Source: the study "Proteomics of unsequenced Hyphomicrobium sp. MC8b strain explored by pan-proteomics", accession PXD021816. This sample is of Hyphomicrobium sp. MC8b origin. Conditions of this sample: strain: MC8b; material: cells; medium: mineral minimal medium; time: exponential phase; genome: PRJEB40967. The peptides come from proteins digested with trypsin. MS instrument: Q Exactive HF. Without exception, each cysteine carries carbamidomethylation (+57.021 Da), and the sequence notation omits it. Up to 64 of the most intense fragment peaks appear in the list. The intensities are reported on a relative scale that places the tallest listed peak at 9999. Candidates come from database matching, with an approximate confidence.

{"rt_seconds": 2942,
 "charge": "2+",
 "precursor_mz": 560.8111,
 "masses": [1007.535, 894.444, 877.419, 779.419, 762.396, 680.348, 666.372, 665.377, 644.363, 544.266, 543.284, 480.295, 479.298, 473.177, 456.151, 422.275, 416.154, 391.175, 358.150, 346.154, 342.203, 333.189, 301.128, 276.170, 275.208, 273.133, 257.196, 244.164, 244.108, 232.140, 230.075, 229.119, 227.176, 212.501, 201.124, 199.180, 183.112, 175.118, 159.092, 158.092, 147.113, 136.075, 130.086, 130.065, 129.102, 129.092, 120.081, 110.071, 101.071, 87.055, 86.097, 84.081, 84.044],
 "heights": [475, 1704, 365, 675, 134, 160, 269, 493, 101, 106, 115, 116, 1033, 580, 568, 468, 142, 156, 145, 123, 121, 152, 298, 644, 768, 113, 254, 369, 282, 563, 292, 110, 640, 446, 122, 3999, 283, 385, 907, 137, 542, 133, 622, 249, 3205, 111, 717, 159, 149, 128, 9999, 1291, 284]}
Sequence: LLDNWGFKK
Confidence in the match: 99%
Mods: none
Chemical formula: C54H81N13O13
Theoretical neutral mass: 1119.6077 Da
Mass error: -0.0 ppm
Intensity explained: 87%
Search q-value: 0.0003
Residues whose order the peaks leave open: none
What each peak is:
* 84.081 = imm(K-NH3)
* 86.097 = imm(L/I)
* 87.055 = imm(N)
* 120.081 = imm(F)
* 129.102 = y1-H2O
* 130.086 = y1-NH3
* 147.113 = y1
* 159.092 = imm(W)
* 199.180 = a2
* 201.124 = internal LD-CO
* 227.176 = b2
* 229.119 = internal LD
* 230.075 = internal DN
* 244.108 = internal WG
* 257.196 = y2-H2O
* 273.133 = internal NW-CO
* 275.208 = y2
* 276.170 = internal FK
* 301.128 = internal NW
* 333.189 = y5++
* 342.203 = b3
* 358.150 = internal NWG
* 391.175 = internal WGF
* 416.154 = internal DNW
* 422.275 = y3
* 473.177 = internal DNWG
* 479.298 = y4
* 665.377 = y5
* 762.396 = y6-NH3
* 779.419 = y6
* 877.419 = y7-NH3
* 894.444 = y7
* 1007.535 = y8